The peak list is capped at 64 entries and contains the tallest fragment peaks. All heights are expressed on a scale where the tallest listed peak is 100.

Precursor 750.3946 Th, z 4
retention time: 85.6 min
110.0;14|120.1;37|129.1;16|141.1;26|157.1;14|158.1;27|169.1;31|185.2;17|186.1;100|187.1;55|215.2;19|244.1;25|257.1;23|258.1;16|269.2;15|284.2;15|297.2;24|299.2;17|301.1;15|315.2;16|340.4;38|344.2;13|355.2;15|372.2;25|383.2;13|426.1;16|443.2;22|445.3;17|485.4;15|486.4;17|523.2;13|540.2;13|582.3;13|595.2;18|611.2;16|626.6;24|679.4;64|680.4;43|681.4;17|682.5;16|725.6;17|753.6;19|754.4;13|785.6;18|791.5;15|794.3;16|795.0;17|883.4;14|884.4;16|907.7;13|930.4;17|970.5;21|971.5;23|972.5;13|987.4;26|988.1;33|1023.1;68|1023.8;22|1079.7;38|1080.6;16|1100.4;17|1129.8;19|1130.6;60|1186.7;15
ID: ANAGENALTLAC(cam)LLHPTPALSGFPHQVAK
Confidence: 0.99
Formula: C133H212N38O39S | Monoisotopic mass: 2997.5495 Da | Precursor error: -0.1 ppm
Peak annotations:
immonium H	110.0
immonium F	120.1
y1-H2O or b3++	129.1
a2	158.1
b2-NH3	169.1
b2	186.1
b3	257.1
y3-H2O	299.2
y6++	340.4
b5-NH3	426.1
b5	443.2
y4	445.3
b6-NH3	540.2
y5	582.3
b7-NH3	611.2
y6	679.4
y14++	725.6
y8	883.4
y9	970.5
y21++	1129.8

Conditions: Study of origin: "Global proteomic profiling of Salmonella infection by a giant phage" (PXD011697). The material is from Salmonella phage SPN3US. The sample: material: cells; medium: M9CA medium with glucose. Digestion was done with trypsin. MS/MS acquired on Orbitrap Fusion Lumos. Fragment masses are of low resolution, good to about 0.5 m/z.